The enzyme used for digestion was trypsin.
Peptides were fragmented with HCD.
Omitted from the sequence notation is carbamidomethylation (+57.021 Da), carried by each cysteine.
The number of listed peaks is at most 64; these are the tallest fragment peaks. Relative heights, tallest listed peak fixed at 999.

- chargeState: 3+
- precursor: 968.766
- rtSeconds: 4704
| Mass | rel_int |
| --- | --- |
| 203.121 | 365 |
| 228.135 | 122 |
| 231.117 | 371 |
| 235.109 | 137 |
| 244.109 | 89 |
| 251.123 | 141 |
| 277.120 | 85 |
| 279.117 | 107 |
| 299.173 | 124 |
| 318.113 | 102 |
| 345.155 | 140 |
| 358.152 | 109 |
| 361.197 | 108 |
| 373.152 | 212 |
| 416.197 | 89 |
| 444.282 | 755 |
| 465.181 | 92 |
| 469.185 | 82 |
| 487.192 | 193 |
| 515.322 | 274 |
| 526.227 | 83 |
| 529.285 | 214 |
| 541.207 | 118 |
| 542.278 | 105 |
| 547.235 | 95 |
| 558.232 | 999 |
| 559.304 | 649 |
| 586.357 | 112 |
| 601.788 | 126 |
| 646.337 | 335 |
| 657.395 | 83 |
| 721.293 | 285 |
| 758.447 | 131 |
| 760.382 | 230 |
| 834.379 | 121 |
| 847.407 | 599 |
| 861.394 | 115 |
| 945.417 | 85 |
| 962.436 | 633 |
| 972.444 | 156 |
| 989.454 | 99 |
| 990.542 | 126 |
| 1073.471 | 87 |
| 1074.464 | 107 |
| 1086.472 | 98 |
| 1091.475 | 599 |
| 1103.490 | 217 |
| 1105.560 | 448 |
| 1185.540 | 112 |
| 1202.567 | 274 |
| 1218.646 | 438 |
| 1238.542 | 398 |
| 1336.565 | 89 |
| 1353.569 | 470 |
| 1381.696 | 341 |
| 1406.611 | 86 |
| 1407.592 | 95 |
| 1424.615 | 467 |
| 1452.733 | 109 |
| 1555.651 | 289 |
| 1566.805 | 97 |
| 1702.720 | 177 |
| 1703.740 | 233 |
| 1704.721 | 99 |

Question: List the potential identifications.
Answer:
- MVINAMNSGANVFMADFEDSNSPTWR - 0.99

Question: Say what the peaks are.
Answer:
mz,ion
203.121,a2
228.135,int(IN)
231.117,b2
251.123,int(FM-CO)
277.120,int(FE)
279.117,int(FM)
299.173,int(INA)
318.113,int(MAD)
361.197,y2
465.181,int(FMAD)
529.285,b5
542.278,y4-NH3
559.304,y4
646.337,y5
760.382,y6
847.407,y7
861.394,b8
945.417,y8-NH3
962.436,y8
972.444,b10-NH3
989.454,b10
1073.471,y9-H2O
1074.464,y9-NH3
1086.472,b11-NH3
1091.475,y9
1103.490,b11
1185.540,b12-NH3
1202.567,b12
1238.542,y10
1336.565,y11-NH3
1353.569,y11
1406.611,y12-H2O
1407.592,y12-NH3
1424.615,y12
1555.651,y13
1702.720,y14